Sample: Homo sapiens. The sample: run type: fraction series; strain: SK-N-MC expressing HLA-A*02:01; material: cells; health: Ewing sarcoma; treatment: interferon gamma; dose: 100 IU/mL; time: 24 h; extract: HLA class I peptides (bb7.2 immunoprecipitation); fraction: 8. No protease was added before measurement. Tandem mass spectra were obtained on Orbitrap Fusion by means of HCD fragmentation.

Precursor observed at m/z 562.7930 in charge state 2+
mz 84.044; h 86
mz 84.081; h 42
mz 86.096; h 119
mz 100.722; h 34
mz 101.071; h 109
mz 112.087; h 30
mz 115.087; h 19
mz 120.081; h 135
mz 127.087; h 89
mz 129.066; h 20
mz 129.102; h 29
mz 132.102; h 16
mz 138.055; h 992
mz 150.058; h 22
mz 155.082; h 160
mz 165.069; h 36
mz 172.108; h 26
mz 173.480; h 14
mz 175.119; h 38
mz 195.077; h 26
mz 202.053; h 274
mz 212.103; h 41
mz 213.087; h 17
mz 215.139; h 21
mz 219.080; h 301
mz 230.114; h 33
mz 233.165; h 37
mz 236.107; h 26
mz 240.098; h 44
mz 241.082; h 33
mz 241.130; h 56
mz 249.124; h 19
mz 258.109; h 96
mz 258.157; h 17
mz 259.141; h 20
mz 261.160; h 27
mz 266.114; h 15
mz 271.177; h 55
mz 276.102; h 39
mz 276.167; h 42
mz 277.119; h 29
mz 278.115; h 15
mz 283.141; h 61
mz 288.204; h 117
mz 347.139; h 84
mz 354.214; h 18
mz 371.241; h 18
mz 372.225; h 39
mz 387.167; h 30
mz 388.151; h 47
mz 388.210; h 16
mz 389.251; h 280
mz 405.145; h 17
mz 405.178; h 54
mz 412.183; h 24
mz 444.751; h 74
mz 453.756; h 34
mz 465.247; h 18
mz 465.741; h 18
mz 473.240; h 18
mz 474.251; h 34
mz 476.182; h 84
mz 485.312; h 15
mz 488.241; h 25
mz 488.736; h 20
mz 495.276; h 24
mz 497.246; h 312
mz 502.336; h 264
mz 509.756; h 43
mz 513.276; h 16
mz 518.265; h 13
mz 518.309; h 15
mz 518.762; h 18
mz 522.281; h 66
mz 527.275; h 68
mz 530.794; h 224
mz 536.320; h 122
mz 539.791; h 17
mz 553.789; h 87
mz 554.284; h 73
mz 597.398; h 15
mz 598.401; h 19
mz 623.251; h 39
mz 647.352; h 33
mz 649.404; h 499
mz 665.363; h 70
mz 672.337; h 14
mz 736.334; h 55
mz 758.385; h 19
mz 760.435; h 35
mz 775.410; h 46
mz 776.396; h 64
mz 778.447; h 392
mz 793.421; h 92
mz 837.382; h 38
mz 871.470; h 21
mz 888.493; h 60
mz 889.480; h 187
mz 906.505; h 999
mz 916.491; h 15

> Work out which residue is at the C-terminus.
L/I = leucine or isoleucine.

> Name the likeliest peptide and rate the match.
AM(+15.99)QEFLTRL (0.99)

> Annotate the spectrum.
| m/z | ion |
|---|---|
| 84.044 | immonium E-18 |
| 86.096 | immonium L/I |
| 101.071 | immonium Q |
| 112.087 | immonium R-17 |
| 120.081 | immonium F |
| 132.102 | y1 |
| 155.082 | b2-64 |
| 215.139 | int. LT |
| 219.080 | b2 |
| 230.114 | int. QE-28 |
| 233.165 | int. FL-28 |
| 240.098 | int. QE-18 |
| 249.124 | int. EF-28 |
| 258.109 | int. QE |
| 258.157 | int. TR |
| 261.160 | int. FL |
| 271.177 | y2-17 |
| 276.102 | int. M(+15.99)Q |
| 277.119 | int. EF |
| 283.141 | b3-64 |
| 288.204 | y2 |
| 347.139 | b3 |
| 371.241 | y3-18 |
| 372.225 | y3-17 |
| 387.167 | int. QEF-18 |
| 389.251 | y3 |
| 405.145 | int. M(+15.99)QE |
| 405.178 | int. QEF |
| 412.183 | b4-64 |
| 444.751 | y7-18(2+) |
| 453.756 | y7(2+) |
| 476.182 | b4 |
| 485.312 | y4-17 |
| 488.241 | b8-18(2+) |
| 488.736 | b8-17(2+) |
| 495.276 | y8-64(2+) |
| 497.246 | b8(2+) |
| 502.336 | y4 |
| 518.265 | y8-18(2+) |
| 518.309 | int. FLTR |
| 518.762 | y8-17(2+) |
| 527.275 | y8(2+) |
| 530.794 | parent-64(2+) |
| 553.789 | parent-18(2+) |
| 554.284 | parent-17(2+) |
| 623.251 | b5 |
| 649.404 | y5 |
| 672.337 | b6-64 |
| 736.334 | b6 |
| 760.435 | y6-18 |
| 778.447 | y6 |
| 837.382 | b7 |
| 888.493 | y7-18 |
| 889.480 | y7-17 |
| 906.505 | y7 |

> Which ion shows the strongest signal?
The ion y7 accounts for m/z 906.505: the last 7 residues (QEFLTRL), charge 1+.

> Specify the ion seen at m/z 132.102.
The peak at m/z 132.102 is the ion y1, which here means the last residue (L), charge 1+.

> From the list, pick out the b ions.
b2, b3, b4, b5, b6, b7 and b8.